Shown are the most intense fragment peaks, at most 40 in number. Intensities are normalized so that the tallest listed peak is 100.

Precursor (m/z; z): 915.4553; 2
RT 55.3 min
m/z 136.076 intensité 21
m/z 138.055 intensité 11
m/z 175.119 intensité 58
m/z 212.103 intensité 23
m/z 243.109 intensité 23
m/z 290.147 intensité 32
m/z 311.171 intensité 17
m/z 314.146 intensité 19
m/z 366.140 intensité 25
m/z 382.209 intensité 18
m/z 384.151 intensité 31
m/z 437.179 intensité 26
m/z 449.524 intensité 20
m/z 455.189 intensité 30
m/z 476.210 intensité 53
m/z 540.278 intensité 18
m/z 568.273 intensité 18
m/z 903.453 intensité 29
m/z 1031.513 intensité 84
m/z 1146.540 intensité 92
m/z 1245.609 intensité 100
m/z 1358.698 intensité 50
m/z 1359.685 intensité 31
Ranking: {"GTAGNALVDGASQLVGEN[+0.9840]R": "90%"}
Modified residues: deamidation on N18; Formula: C74H124N24O30; Precursor mass error: +2.5 ppm; Matched intensity: 77%; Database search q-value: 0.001; Source protein: Fibrinogen beta chain (FGB, F6PH38); Observed mass: 1828.896 Da
Explained peaks: 175.119 is y1, 212.103 is b3-18, 243.109 is int(AGN), 290.147 is y2, 314.146 is int(AGNA), 384.151 is b5-17, 455.189 is b6-17, 476.210 is y4, 568.273 is b7-17, 903.453 is y8, 1031.513 is y10, 1146.540 is y11, 1245.609 is y12, 1358.698 is y13

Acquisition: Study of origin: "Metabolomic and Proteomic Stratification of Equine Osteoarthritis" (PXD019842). The sample comes from Equus caballus. The sample: material: synovial fluid; extract: ProteoMiner depleted. The proteins had been digested by trypsin. Run on Q Exactive.